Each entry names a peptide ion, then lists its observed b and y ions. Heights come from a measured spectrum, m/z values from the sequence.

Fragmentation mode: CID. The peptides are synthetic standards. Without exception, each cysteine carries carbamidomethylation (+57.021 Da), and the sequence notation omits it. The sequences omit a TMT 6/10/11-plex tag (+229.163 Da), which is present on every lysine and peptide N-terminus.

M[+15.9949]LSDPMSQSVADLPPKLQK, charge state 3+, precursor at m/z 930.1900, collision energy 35
376.276, 14 [y1]
377.206, 4 [b1]
487.842, 5 [y4(2+)]
490.290, 4 [b2]
504.334, 8 [y2]
536.368, 12 [y5(2+)]
577.322, 3 [b3]
584.895, 80 [y6(2+)]
617.418, 7 [y3]
641.437, 100 [y7(2+)]
692.349, 41 [b4]
698.950, 5 [y8(2+)]
734.469, 10 [y9(2+)]
784.003, 5 [y10(2+)]
789.401, 5 [b5]
827.519, 4 [y11(2+)]
891.548, 2 [y12(2+)]
920.442, 21 [b6]
935.064, 2 [y13(2+)]
974.676, 4 [y4]
1007.474, 7 [b7]
1049.111, 67 [y15(2+)]
1071.729, 20 [y5]
1086.576, 4 [b16(2+)]
1106.624, 3 [y16(2+)]
1135.532, 8 [b8]
1143.118, 15 [b17(2+)]
1150.140, 2 [y17(2+)]
1168.782, 85 [y6]
1207.147, 13 [b18(2+)]
1222.565, 4 [b9]
1281.866, 9 [y7]
1321.633, 2 [b10]
1392.670, 2 [b11]
1396.893, 5 [y8]
1467.930, 9 [y9]
1507.697, 23 [b12]
1620.781, 14 [b13]

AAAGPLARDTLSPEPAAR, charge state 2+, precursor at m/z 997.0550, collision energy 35
301.207, 3 [b1]
372.244, 6 [b2]
414.246, 64 [y4]
443.282, 7 [b3]
500.303, 6 [b4]
526.806, 2 [b9(2+)]
543.289, 1 [y5]
606.820, 1 [y11(2+)]
633.872, 1 [b11(2+)]
640.341, 9 [y6]
677.388, 3 [b12(2+)]
710.440, 6 [b6]
725.914, 1 [b13(2+)]
727.373, 8 [y7]
747.407, 3 [y14(2+)]
775.918, 6 [y15(2+)]
781.477, 5 [b7]
790.436, 12 [b14(2+)]
811.436, 7 [y16(2+)]
838.962, 3 [b15(2+)]
840.457, 7 [y8]
846.955, 5 [y17(2+)]
874.481, 15 [b16(2+)]
909.999, 24 [b17(2+)]
937.578, 9 [b8]
941.505, 87 [y9]
1052.605, 71 [b9]
1056.532, 16 [y10]
1153.653, 3 [b10]
1266.737, 7 [b11]
1283.670, 2 [y12]
1353.769, 13 [b12]
1450.822, 3 [b13]
1550.828, 3 [y15]
1579.864, 100 [b14]
1621.866, 1 [y16]
1676.917, 2 [b15]
1692.903, 1 [y17]
1747.954, 3 [b16]
1818.991, 20 [b17]

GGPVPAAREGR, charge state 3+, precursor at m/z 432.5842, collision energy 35
175.119, 11 [y1]
232.140, 54 [y2]
259.146, 2 [y4(2+)]
287.192, 4 [b1]
294.664, 4 [y5(2+)]
330.183, 2 [y6(2+)]
344.213, 63 [b2]
361.183, 15 [y3]
378.709, 29 [y7(2+)]
441.266, 6 [b3]
468.285, 30 [b8(2+)]
476.770, 4 [y9(2+)]
505.281, 12 [y10(2+)]
517.284, 4 [y4]
532.806, 100 [b9(2+)]
540.334, 82 [b4]
561.317, 29 [b10(2+)]
588.321, 2 [y5]
659.358, 4 [y6]
708.424, 4 [b6]
756.411, 10 [y7]
779.461, 2 [b7]

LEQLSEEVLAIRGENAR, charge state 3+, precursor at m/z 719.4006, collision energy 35
246.156, 2 [y2]
343.254, 22 [b1]
351.686, 2 [y6(2+)]
360.199, 20 [y3]
408.228, 2 [y7(2+)]
443.746, 3 [y8(2+)]
472.297, 28 [b2]
489.242, 8 [y4]
500.288, 7 [y9(2+)]
546.263, 47 [y5]
549.823, 63 [y10(2+)]
600.355, 48 [b3]
614.344, 52 [y11(2+)]
678.865, 7 [y12(2+)]
702.364, 3 [y6]
722.381, 2 [y13(2+)]
778.923, 23 [y14(2+)]
800.472, 25 [b5]
805.969, 33 [b12(2+)]
815.448, 5 [y7]
834.480, 33 [b13(2+)]
842.952, 57 [y15(2+)]
886.485, 3 [y8]
899.001, 62 [b14(2+)]
907.474, 77 [y16(2+)]
929.514, 30 [b6]
956.023, 55 [b15(2+)]
991.541, 73 [b16(2+)]
999.569, 100 [y9]
1058.557, 60 [b7]
1098.638, 2 [y10]
1157.625, 23 [b8]
1270.709, 5 [b9]
1341.746, 5 [b10]
1454.830, 2 [b11]

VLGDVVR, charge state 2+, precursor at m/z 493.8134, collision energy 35
175.119, 16 [y1]
274.187, 2 [y2]
329.239, 15 [b1]
373.256, 91 [y3]
442.323, 8 [b2]
499.344, 3 [b3]
545.304, 7 [y5]
614.371, 100 [b4]
658.388, 21 [y6]
713.440, 36 [b5]
812.508, 26 [b6]

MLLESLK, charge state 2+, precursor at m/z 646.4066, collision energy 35
361.211, 67 [b1]
376.276, 50 [y1]
474.295, 73 [b2]
489.360, 24 [y2]
576.392, 100 [y3]
587.379, 65 [b3]
705.434, 80 [y4]
716.421, 82 [b4]
803.453, 31 [b5]
818.518, 85 [y5]
916.538, 21 [b6]
931.603, 78 [y6]

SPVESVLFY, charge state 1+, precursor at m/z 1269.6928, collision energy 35
513.323, 6 [b3]
642.366, 25 [b4]
729.398, 33 [b5]
828.466, 61 [b6]
941.551, 100 [b7]
953.498, 5 [y8]
1088.619, 88 [b8]

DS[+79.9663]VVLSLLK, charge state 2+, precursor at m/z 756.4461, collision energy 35
345.197, 52 [b1]
376.276, 50 [y1]
489.360, 42 [y2]
512.195, 22 [b2]
584.351, 7 [y8(2+)]
602.444, 30 [y3]
611.264, 7 [b3]
689.476, 90 [y4]
710.332, 56 [b4]
802.560, 92 [y5]
823.416, 46 [b5]
901.628, 88 [y6]
910.448, 2 [b6]
1000.697, 100 [y7]
1023.532, 4 [b7]
1136.617, 24 [b8]
1167.695, 31 [y8]

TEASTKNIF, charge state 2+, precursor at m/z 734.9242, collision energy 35
331.218, 7 [b1]
460.260, 18 [b2]
531.298, 9 [b3]
538.821, 12 [b6(2+)]
569.819, 1 [y8(2+)]
595.843, 84 [b7(2+)]
618.330, 5 [b4]
652.385, 100 [b8(2+)]
719.377, 4 [b5]
750.471, 5 [y4]
851.519, 6 [y5]
938.551, 13 [y6]
1009.588, 20 [y7]
1076.635, 1 [b6]
1138.631, 10 [y8]

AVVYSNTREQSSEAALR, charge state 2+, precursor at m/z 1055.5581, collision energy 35
301.207, 18 [b1]
359.240, 7 [y3]
400.276, 86 [b2]
430.277, 100 [y4]
431.225, 16 [y8(2+)]
499.344, 100 [b3]
559.320, 10 [y5]
560.819, 6 [b8(2+)]
624.321, 3 [y11(2+)]
625.341, 3 [b9(2+)]
646.352, 17 [y6]
662.407, 59 [b4]
681.342, 7 [y12(2+)]
689.370, 5 [b10(2+)]
724.858, 15 [y13(2+)]
732.886, 5 [b11(2+)]
733.384, 32 [y7]
749.440, 29 [b5]
776.402, 10 [b12(2+)]
840.923, 66 [b13(2+)]
855.924, 10 [y15(2+)]
861.442, 78 [y8]
863.482, 31 [b6]
876.442, 50 [b14(2+)]
905.458, 14 [y16(2+)]
911.960, 90 [b15(2+)]
964.530, 19 [b7]
968.502, 77 [b16(2+)]
990.485, 53 [y9]
1120.631, 28 [b8]
1146.586, 7 [y10]
1247.634, 9 [y11]
1249.674, 62 [b9]
1361.677, 15 [y12]
1377.732, 20 [b10]
1448.709, 12 [y13]
1464.764, 11 [b11]
1551.797, 33 [b12]
1611.772, 6 [y14]
1680.839, 93 [b13]
1710.841, 3 [y15]
1751.876, 12 [b14]
1809.909, 1 [y16]
1822.913, 12 [b15]
1935.997, 77 [b16]